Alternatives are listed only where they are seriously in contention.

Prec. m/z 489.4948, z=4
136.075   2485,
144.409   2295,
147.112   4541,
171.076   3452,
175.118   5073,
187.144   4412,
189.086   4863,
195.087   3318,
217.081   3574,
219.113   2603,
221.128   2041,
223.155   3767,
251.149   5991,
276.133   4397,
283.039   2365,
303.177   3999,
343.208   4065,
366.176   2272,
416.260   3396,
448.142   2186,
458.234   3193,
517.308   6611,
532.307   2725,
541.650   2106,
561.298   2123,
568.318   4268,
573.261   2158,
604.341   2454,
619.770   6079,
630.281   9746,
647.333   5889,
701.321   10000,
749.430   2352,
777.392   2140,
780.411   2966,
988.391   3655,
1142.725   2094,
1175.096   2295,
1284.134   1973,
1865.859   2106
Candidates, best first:
- HLDSSSNERPDISTIQR | 0.99
Molecular formula: C79H131N27O31
Precursor mass error: -0.2 ppm
Cleavages seen: 8 of 16
Taxon: Sparus aurata
Residues whose order the peaks leave open: H1-L2, S4-D11
Identified fragments:
136.075   2485 ?,
144.409   2295 ?,
147.112   4541 ?,
171.076   3452 ?,
175.118   5073 y1,
187.144   4412 ?,
189.086   4863 ?,
195.087   3318 ?,
217.081   3574 ?,
219.113   2603 ?,
221.128   2041 ?,
223.155   3767 a2,
251.149   5991 b2,
276.133   4397 ?,
283.039   2365 ?,
303.177   3999 y2,
343.208   4065 ?,
366.176   2272 b3,
416.260   3396 y3,
448.142   2186 ?,
458.234   3193 ?,
517.308   6611 y4,
532.307   2725 ?,
541.650   2106 ?,
561.298   2123 ?,
568.318   4268 ?,
573.261   2158 ?,
604.341   2454 y5,
619.770   6079 b11++,
630.281   9746 ?,
647.333   5889 ?,
701.321   10000 ?,
749.430   2352 ?,
777.392   2140 ?,
780.411   2966 ?,
988.391   3655 ?,
1142.725   2094 ?,
1175.096   2295 ?,
1284.134   1973 ?,
1865.859   2106 ?

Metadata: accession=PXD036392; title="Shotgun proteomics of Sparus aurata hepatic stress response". The biological material was derived from Sparus aurata. enzyme=trypsin. These spectra were measured on Q Exactive.